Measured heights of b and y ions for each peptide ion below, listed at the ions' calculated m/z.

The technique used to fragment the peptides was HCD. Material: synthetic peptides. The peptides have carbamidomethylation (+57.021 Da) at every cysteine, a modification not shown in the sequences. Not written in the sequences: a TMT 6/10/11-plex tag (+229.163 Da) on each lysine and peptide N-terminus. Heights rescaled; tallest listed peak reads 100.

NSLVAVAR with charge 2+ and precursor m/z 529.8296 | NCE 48
175.119	100	y1
246.156	11	y2
344.213	19	b1
345.224	4	y3
416.262	9	y4
431.245	49	b2
515.330	4	y5
544.329	62	b3
628.414	2	y6
643.398	45	b4
714.435	22	b5
715.446	16	y7
813.503	2	b6

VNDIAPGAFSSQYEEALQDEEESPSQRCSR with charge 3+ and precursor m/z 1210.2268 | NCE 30
489.233	50	y8++
558.308	75	b3
671.393	25	b4
682.797	100	y11++
742.430	50	b5
1444.125	50	y25++
1479.613	25	y12
1536.186	50	y27++

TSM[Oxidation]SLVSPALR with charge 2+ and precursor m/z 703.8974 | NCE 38
175.119	100	y1
288.203	7	y2
331.218	41	b1
418.250	24	b2
456.293	29	y4
543.325	23	y5
565.285	4	b3
642.393	17	y6
652.317	12	b4
755.477	30	y7
765.401	15	b5
842.509	24	y8
864.470	12	b6
951.502	14	b7
1076.577	3	y10
1119.592	4	b9
1232.676	3	b10

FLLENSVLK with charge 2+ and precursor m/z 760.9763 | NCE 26
376.276	100	y1
377.239	92	b1
489.360	74	y2
490.323	87	b2
588.428	35	y3
603.407	94	b3
675.460	48	y4
732.449	96	b4
789.503	87	y5
846.492	30	b5
918.546	78	y6
933.524	28	b6
1031.630	80	y7
1032.593	80	b7
1144.714	68	y8
1145.677	85	b8

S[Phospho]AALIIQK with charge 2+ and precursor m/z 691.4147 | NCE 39
376.276	100	y1
397.169	17	b1
504.334	45	y2
539.243	13	b3
617.418	37	y3
652.327	9	b4
730.502	21	y4
765.411	8	b5
843.586	9	y5
914.624	15	y6
985.661	8	y7